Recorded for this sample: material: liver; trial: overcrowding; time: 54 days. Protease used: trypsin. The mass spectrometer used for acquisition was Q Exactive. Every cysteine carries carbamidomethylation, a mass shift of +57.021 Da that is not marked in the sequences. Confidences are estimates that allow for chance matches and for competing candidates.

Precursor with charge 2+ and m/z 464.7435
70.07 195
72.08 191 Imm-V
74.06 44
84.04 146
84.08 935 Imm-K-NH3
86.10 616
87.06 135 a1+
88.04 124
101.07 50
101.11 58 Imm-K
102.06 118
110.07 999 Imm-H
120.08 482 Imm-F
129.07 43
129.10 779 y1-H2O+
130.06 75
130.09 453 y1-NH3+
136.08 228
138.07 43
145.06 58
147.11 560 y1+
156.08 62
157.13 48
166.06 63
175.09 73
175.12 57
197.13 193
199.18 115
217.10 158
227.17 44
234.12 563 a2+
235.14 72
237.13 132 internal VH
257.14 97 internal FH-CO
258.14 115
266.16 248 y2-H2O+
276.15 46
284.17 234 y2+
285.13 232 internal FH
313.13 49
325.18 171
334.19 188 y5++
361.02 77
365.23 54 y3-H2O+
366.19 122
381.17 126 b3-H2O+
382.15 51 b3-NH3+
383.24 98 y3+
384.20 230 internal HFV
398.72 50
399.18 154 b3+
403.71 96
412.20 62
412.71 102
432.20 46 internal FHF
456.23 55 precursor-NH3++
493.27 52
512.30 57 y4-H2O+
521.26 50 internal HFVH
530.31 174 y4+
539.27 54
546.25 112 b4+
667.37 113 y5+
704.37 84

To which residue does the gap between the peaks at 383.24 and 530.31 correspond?
The gap is 147.07, which matches phenylalanine (F), residue mass 147.07.

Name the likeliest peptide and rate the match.
NFHFVHK (very strong)

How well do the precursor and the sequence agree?
The computed m/z is 464.7430; the error is therefore +1.0 ppm.

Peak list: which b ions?
b3 and b4.

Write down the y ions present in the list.
y1, y2, y3, y4 and y5.

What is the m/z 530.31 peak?
The identity of the m/z 530.31 peak is y4+: the last 4 residues (FVHK), charge 1+.